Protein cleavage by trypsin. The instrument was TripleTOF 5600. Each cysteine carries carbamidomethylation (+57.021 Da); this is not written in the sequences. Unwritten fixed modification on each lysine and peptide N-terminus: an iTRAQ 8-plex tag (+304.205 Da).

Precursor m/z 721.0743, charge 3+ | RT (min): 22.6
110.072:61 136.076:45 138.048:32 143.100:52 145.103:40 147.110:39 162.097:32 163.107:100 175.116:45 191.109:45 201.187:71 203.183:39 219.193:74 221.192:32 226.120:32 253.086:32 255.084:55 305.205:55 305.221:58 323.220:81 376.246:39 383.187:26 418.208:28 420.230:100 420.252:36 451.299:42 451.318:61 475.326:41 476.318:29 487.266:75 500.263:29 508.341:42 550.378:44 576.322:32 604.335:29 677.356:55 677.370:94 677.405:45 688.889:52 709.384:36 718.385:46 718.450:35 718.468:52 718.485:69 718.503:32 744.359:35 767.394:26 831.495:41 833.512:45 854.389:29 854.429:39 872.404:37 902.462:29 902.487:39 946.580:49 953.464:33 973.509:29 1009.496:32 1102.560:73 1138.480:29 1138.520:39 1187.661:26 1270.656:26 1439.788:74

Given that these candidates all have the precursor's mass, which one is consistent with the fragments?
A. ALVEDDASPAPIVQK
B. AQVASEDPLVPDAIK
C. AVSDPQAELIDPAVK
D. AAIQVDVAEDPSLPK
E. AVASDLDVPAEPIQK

C

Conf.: very high
Ions assigned: 376.246: b1; 451.318: y1; 475.326: b2; 550.378: y2; 677.370: b4; 718.485: y4; 833.512: y5; 902.487: b6; 946.580: y6; 973.509: b7; 1102.560: b8